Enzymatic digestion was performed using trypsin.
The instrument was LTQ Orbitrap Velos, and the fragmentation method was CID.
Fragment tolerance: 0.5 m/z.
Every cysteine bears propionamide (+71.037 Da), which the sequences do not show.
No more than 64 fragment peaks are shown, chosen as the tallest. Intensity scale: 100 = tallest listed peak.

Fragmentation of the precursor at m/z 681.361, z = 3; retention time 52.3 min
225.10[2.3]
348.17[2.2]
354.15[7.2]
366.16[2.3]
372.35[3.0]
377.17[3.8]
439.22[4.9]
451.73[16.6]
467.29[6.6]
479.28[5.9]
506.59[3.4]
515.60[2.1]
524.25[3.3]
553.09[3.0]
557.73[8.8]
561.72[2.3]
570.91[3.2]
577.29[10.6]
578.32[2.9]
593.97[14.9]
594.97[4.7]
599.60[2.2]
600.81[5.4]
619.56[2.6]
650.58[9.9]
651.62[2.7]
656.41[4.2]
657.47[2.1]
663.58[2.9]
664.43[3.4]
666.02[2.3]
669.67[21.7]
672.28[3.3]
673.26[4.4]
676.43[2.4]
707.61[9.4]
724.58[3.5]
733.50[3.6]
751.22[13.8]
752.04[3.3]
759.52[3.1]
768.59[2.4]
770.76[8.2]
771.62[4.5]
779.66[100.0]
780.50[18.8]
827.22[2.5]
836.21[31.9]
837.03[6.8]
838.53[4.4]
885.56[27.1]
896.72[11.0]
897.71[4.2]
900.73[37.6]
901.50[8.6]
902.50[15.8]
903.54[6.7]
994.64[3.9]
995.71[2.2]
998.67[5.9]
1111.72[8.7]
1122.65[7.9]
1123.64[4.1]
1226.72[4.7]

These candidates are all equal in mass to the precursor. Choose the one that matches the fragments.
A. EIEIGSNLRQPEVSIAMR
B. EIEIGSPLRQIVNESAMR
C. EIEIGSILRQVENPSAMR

Candidate A.

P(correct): 99%
Fragment annotation: 377.17 y3, 577.29 y5, 676.43 y6, 902.50 y8, 451.73 y8 2+, 593.97 y10 2+, 650.58 y11 2+, 707.61 y12 2+, 751.22 y13 2+, 779.66 y14 2+, 836.21 y15 2+, 557.73 y15 3+, 900.73 y16 2+, 570.91 b10 2+, 619.56 b11 2+, 733.50 b13 2+, 885.56 y8-NH3, 225.10 b2-H2O, 354.15 b3-H2O, 467.29 b4-H2O, 524.25 b5-H2O, 838.53 b8-H2O, 770.76 y14-H2O 2+ or y14-NH3 2+, 578.32 y5 M+1, 903.54 y8 M+1